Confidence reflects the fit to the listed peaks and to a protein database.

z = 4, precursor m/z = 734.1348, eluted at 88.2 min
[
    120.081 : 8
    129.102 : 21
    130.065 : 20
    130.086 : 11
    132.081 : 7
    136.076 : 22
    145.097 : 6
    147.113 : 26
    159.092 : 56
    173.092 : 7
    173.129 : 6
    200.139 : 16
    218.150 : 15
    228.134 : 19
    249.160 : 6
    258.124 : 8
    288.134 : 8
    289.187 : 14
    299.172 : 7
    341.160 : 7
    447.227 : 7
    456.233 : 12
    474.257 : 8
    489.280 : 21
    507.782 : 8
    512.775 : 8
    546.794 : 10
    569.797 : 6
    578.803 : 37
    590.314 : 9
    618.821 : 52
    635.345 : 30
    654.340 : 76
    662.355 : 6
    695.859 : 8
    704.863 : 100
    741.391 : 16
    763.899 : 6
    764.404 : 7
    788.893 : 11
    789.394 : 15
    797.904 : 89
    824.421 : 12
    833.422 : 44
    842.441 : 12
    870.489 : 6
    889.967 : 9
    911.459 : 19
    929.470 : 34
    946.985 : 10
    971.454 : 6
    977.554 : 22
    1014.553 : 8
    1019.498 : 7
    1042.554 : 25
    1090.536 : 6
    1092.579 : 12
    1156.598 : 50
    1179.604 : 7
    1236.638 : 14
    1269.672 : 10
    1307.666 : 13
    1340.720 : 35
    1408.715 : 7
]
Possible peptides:
#1 VNERIETSINLAWTAGSNNTRFGIAAK	90%
Formula: C127H205N39O41
Matched intensity: 53%
Cleavages seen: 12 of 26
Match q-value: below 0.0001
From protein: Non-selective voltage-gated ion channel VDAC3 (Vdac3, Q60931)
Residues: 198-224
Organism: Mus musculus
Observed mass: 2932.510 Da
Stretches of unproven order: V1-E6, T14-N18, N19-I24
Assignments:
| m/z | ion |
|---|---|
| 120.081 | imm F |
| 129.102 | y1-H2O |
| 130.086 | y1-NH3 |
| 145.097 | y3++ |
| 147.113 | y1 |
| 159.092 | imm W |
| 173.092 | int. TA |
| 200.139 | y2-H2O |
| 218.150 | y2 |
| 228.134 | int. IN |
| 258.124 | int. AW |
| 288.134 | int. WT |
| 289.187 | y3 |
| 299.172 | int. NLA |
| 456.233 | b8-H2O++ |
| 489.280 | y9++ |
| 512.775 | b9-H2O++ |
| 569.797 | b10-H2O++ |
| 578.803 | b10++ |
| 635.345 | b11++ |
| 662.355 | b12-NH3++ |
| 695.859 | y14-NH3++ |
| 741.391 | b6 |
| 763.899 | b13++ |
| 764.404 | b13++ 13C |
| 788.893 | y15-NH3++ |
| 789.394 | y15-NH3++ 13C |
| 824.421 | b7-H2O |
| 842.441 | b7 |
| 911.459 | b8-H2O |
| 929.470 | b8 |
| 977.554 | y9 |
| 1014.553 | a9 |
| 1042.554 | b9 |
| 1156.598 | b10 |
| 1269.672 | b11 |
| 1340.720 | b12 |
| 1408.715 | y26-H2O++ |

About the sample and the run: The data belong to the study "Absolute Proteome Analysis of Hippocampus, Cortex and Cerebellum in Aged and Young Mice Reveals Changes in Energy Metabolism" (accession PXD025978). Sample origin: Mus musculus. Experimental condition: strain: C57BL/10J; extract: SDS lysate, MED FASP LysC and trypsin digest. Enzymatic digestion was performed using trypsin. Spectra were acquired by HCD fragmentation; the instrument was Q Exactive HF.